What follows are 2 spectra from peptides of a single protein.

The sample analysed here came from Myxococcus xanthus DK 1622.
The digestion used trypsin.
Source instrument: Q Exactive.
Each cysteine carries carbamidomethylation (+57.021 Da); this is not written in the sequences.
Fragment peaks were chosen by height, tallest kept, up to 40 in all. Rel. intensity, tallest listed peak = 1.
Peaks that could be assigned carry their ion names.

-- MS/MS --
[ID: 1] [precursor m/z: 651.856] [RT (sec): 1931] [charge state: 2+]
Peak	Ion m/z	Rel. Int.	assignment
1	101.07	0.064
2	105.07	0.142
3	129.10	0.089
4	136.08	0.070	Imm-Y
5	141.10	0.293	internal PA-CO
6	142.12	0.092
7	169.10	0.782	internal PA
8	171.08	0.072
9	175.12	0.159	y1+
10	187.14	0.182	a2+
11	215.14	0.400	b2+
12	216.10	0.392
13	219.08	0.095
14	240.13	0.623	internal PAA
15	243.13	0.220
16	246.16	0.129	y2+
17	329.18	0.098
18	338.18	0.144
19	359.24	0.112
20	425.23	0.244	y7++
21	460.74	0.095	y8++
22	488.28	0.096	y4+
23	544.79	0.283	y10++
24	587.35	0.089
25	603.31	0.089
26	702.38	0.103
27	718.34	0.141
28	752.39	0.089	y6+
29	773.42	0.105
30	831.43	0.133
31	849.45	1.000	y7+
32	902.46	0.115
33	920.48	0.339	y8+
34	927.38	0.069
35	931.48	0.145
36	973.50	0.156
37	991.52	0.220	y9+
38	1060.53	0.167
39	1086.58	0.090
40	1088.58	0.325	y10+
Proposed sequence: LTPAAPTYLEAR (99%)
Likely interfering peptide: LEEGTADLDALR (2+, m/z 651.83): b2+ 243.13, y3+ 359.24, y5+ 587.35, y6+ 702.38, y7+ 773.42, y9+ 931.48, y10+ 1060.53

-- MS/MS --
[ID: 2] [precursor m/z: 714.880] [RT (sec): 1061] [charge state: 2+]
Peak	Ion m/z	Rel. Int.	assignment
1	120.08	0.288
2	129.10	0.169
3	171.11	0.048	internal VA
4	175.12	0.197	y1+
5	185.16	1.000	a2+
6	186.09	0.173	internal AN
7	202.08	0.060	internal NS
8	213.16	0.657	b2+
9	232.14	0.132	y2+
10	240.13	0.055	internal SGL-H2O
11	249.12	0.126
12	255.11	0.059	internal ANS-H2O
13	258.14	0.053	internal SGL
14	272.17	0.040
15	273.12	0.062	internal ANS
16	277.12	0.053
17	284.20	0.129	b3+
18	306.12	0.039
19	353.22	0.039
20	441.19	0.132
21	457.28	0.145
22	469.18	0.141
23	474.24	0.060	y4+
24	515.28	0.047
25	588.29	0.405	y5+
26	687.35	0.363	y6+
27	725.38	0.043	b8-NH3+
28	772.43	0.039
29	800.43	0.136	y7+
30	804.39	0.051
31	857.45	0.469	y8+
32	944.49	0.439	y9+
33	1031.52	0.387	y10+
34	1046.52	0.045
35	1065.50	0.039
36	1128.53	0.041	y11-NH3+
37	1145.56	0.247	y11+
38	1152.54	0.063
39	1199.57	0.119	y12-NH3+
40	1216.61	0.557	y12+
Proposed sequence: LVANSSGLVNNQGR (99%)

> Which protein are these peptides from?
Peptidase, M36 (Fungalysin) family (MXAN_3564, Q1D6G9).